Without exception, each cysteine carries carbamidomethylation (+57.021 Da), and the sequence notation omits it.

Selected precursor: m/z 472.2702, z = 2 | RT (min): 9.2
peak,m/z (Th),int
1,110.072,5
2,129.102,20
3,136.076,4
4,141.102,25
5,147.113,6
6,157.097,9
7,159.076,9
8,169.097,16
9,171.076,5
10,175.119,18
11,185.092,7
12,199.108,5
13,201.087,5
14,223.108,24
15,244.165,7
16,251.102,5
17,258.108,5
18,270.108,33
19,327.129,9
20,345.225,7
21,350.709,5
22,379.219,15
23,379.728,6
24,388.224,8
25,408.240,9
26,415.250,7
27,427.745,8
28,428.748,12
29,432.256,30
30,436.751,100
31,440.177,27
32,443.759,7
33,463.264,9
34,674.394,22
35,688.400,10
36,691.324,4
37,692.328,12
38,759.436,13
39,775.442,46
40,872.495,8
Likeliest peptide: APTK[GG]SGLR
Assignment confidence: confident, 99%
Modifications: a diglycine remnant of ubiquitin on K4
Molecular formula: C39H70N14O13
Theoretical neutral mass: 942.5247 Da
Precursor mass error: +1.2 ppm
Bond coverage: 6 of 7
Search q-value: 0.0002
Organism: Phaffia rhodozyma
Observed mass: 942.526 Da
Order not shown by the fragments: G6-L7
Peak identities:
- y7^2, 436.75
- y6, 775.44
- y4, 432.26
- a2, 141.10
- y5, 674.39
- y1, 175.12
- b2, 169.10
- y6-H2O^2, 379.22
- p-H2O^2, 463.26
- y7, 872.50
- y6^2, 388.22
- y7-H2O^2, 427.75
- y3, 345.23
- internal PT, 199.11

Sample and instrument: Taxon: Phaffia rhodozyma. Sample conditions: strain: CBS 6938; genotype: wild type; material: cells; time: 12 h culture; extract: K-ε-GG ubiquitin remnant peptide enrichment. The digest was prepared with trypsin. Acquisition: HCD on Q Exactive HF-X.